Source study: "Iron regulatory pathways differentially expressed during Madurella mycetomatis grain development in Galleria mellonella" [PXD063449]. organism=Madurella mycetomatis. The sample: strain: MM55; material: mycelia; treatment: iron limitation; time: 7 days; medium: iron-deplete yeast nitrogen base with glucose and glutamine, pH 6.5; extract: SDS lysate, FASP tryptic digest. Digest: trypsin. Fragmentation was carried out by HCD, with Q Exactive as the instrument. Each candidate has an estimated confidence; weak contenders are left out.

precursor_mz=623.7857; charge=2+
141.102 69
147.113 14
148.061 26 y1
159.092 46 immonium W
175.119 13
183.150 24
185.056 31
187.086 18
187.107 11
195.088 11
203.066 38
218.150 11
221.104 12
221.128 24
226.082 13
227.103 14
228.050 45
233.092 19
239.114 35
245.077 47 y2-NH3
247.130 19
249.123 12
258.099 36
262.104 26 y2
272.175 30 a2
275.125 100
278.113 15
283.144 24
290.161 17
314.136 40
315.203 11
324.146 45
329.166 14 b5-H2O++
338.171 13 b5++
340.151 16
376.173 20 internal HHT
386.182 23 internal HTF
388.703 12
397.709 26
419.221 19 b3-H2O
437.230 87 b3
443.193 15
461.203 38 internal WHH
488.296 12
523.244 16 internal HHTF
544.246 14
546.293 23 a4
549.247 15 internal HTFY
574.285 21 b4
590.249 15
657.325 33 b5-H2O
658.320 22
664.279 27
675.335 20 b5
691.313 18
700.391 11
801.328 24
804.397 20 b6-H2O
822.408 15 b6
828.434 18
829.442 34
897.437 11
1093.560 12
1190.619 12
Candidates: {"IWHHTFYNE": "confident, 99%"}
Calculated mass: 1245.5567 Da
Precursor mass error: +0.1 ppm
Intensity explained: 35%
Cleavages seen: 6 of 8
Protein match: Actin (MMYC01_205364, A0A175W1E5)
Residues: 85-93
Measured neutral mass: 1245.557 Da
Order not fixed by the main ion series: I1-H3